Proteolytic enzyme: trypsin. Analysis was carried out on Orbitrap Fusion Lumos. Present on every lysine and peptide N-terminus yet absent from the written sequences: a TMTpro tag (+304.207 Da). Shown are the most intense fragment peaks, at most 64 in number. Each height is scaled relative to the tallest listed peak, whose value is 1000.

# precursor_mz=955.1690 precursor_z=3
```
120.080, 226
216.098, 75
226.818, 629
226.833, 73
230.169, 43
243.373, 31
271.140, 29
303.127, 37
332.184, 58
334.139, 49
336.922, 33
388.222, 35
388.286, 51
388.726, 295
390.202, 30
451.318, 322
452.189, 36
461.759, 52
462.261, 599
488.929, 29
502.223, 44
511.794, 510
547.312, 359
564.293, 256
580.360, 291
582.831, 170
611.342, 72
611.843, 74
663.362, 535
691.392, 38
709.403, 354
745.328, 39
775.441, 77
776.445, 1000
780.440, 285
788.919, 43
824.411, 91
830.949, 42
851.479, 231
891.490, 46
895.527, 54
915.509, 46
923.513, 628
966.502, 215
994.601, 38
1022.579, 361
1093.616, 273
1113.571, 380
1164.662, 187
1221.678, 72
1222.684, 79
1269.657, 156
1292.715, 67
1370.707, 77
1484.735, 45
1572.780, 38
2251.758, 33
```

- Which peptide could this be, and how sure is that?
  GSDVIFVAAGASNTGVFDAAEEK, probability 99%

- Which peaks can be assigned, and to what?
  451.32,y1
580.36,y2
709.40,y3
780.44,y4
851.48,y5
966.50,y6
1113.57,y7
1269.66,y9
1370.71,y10
564.29,b3
663.36,b4
776.45,b5
923.51,b6
1022.58,b7
1093.62,b8
1164.66,b9
1221.68,b10
1292.72,b11
691.39,y3-H2O
216.10,internal-NT
271.14,internal-AAGA
303.13,internal-SNT
334.14,internal-FDA
120.08,immonium F
1222.68,b10 13C

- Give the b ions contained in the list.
  b3, b4, b5, b6, b7, b8, b9, b10 and b11.

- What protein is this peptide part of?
  ABC-type transport system substrate-binding protein (rbsB, Q6MQM0), residues 219 to 241.

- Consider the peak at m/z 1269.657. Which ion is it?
  The peak at m/z 1269.657 is assigned to y9, which represents the last 9 residues (GVFDAAEEK), charge 1+.